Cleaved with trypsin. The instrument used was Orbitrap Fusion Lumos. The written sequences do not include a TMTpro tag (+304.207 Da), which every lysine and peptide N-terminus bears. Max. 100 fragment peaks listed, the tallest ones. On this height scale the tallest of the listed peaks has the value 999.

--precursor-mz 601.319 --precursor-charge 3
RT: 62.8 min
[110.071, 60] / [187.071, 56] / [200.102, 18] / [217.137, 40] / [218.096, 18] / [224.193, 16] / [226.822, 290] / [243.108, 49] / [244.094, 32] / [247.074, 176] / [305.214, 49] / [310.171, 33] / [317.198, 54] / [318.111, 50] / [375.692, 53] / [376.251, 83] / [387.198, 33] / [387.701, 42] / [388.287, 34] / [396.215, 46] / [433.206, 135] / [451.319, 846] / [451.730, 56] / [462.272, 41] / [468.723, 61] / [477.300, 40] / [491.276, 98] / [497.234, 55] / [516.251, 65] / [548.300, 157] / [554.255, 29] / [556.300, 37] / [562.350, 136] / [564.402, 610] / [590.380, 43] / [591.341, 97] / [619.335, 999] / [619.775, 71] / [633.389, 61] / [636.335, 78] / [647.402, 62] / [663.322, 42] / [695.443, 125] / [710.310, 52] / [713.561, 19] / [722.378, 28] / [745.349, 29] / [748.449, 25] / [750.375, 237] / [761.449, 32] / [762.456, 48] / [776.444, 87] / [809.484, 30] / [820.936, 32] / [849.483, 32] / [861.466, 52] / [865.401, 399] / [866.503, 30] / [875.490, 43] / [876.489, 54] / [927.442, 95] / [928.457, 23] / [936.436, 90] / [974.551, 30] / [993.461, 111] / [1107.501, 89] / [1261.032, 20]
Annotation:
- b4+, 619.335
- y1+, 451.319
- y2+, 564.402
- b6+, 865.401
- b5+, 750.375
- int MD, 247.074
- b3+, 548.300
- y3+, 695.443
- b8+, 993.461
- b2+, 491.276
- a4+, 591.341
- b7+, 936.436
- b9+, 1107.501
- b1+, 376.251
- int DA, 187.071
- int AMD, 318.111
- int AGN, 243.108
- intact tag, 305.214
- int DGA, 244.094
- y5-NH3+, 849.483
- y4+, 809.484
- y5+, 866.503
- a5+, 722.378
Proposed peptides:
  ADGAMDAGNMLK [99%]
PTMs: only the fixed ones
Share of listed intensity explained: 65%
Bond coverage: 11 of 11
Observed mass: 1800.935 Da
Order taken from the database: none